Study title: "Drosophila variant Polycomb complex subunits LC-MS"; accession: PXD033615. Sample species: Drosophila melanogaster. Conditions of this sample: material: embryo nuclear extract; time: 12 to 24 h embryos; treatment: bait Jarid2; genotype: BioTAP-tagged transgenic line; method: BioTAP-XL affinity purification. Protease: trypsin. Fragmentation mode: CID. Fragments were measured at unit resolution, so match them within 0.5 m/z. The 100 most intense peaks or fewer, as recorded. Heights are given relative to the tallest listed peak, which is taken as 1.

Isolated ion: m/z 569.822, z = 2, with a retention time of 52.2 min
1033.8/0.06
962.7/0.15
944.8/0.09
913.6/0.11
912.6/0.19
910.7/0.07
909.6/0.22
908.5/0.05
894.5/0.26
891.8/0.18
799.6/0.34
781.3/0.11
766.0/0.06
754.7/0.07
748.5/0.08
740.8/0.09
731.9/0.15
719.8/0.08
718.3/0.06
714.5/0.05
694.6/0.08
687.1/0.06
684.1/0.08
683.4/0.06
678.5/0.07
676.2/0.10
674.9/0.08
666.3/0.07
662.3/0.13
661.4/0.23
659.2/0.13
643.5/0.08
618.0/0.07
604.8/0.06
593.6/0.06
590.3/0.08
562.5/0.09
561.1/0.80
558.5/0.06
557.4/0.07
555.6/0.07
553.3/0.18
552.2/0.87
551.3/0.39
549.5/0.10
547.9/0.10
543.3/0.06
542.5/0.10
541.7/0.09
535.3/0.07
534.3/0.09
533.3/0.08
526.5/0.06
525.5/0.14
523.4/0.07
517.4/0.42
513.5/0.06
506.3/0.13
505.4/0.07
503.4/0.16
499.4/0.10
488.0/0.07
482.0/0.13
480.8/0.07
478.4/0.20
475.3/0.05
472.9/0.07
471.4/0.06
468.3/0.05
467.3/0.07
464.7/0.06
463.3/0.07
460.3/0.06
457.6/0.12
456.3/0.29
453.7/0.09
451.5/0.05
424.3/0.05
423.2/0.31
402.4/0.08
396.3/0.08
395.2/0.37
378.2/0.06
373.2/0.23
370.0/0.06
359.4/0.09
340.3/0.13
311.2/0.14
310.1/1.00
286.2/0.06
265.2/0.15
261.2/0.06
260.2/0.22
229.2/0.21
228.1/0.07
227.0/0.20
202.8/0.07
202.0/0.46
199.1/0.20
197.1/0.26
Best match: LLIYSASTLAS
Probability correct: 99%
PTMs: none; Monoisotopic mass: 1137.6281 Da; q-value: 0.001; Termini: one end was not made by the enzyme
Peak assignments:
- b3, 340.3
- y5-H2O, 460.3
- y5, 478.4
- b4, 503.4
- y6, 549.5
- p-H2O(2+), 561.1
- b5, 590.3
- b6-H2O, 643.5
- b6, 661.4
- b6 M+1, 662.3
- b7, 748.5
- y8, 799.6
- y9, 912.6
- y9 M+1, 913.6
- b9-H2O, 944.8
- b9, 962.7
- b10, 1033.8